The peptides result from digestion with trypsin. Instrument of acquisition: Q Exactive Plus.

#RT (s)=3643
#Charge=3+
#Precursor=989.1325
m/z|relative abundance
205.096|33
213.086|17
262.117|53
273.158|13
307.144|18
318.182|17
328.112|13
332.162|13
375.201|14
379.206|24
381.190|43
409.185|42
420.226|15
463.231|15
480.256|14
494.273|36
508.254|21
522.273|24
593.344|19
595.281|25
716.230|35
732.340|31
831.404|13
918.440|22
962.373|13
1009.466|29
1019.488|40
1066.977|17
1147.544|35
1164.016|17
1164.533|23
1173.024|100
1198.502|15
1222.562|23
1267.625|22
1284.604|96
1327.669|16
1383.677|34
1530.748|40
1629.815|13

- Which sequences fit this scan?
  - GFGFIVPDDGSEDVFVHQTSVHSEGFR (high, 99%)

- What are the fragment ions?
  205.096 b2, 213.086 int PD, 262.117 b3, 318.182 int GFI, 328.112 int PDD, 379.206 y3, 381.190 a4, 409.185 b4, 494.273 a5, 508.254 y4, 522.273 b5, 595.281 y5, 732.340 y6, 831.404 y7, 918.440 y8, 1009.466 y18++, 1019.488 y9, 1066.977 y19++, 1147.544 y10, 1164.016 y21-H2O++, 1173.024 y21++, 1222.562 y22++, 1284.604 y11, 1383.677 y12, 1530.748 y13, 1629.815 y14

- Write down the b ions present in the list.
  b2, b3, b4 and b5.

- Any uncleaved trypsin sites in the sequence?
  Zero.

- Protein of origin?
  CSD domain-containing protein (PTTT1_LOCUS14090, A0A8J9X2F9), residues 19 to 45.

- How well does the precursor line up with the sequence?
  A theoretical m/z of 989.1299 puts the error at +2.6 ppm.